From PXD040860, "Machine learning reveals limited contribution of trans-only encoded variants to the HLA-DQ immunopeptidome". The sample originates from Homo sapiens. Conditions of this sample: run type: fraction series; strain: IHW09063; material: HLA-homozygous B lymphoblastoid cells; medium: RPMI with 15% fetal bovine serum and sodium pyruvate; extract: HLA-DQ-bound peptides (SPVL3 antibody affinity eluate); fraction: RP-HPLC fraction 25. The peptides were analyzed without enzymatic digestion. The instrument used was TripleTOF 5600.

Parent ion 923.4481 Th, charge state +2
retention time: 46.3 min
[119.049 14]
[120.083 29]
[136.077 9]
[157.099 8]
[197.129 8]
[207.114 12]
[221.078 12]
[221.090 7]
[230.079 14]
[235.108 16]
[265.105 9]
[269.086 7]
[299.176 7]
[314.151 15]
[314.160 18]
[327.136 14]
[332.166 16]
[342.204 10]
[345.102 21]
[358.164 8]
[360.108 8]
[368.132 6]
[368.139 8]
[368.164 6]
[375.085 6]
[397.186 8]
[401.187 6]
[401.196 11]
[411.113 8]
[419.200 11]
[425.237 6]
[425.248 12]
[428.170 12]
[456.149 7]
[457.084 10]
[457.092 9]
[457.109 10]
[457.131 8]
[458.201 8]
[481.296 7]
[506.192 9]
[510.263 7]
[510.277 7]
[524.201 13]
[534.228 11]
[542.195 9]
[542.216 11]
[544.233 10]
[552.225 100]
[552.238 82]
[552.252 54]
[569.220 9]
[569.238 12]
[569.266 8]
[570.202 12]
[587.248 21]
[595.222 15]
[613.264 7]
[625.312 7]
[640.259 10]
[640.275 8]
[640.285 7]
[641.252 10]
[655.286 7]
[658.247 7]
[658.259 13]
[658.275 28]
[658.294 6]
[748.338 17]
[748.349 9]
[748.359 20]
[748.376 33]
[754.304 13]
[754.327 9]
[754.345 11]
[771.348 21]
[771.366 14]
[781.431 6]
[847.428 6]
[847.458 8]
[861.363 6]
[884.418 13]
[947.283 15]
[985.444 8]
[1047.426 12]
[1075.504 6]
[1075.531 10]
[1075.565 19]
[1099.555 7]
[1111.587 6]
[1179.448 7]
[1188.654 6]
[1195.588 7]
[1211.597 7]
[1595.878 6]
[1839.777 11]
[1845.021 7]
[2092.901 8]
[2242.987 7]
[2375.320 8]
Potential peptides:
1. EDDNIAIIDVPVPSFSD (firm, 99%)
Mods: none
Calculated monoisotopic mass: 1844.8680 Da
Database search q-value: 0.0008
Species: Homo sapiens
Neutral mass: 1844.882 Da
Peak annotations: 221.078 = y2 | 368.139 = y3 | 552.225 = y5 | 748.349 = y7 | 847.428 = y8 | 1075.531 = y10 | 1188.654 = y11 | 360.108 = b3 | 587.248 = b5 | 658.275 = b6 | 771.348 = b7 | 884.418 = b8 | 1195.588 = b11 | 534.228 = y5-H2O | 456.149 = b4-H2O | 457.131 = b4-NH3 | 569.220 = b5-H2O | 570.202 = b5-NH3 | 640.259 = b6-H2O | 641.252 = b6-NH3 | 754.327 = b7-NH3 | 299.176 = int(NIA) | 314.151 = int(PSF-H2O) | 332.166 = int(PSF) | 342.204 = int(IID) | 345.102 = int(DDN) | 419.200 = int(PSFS) | 425.237 = int(IDVP) | 120.083 = immonium F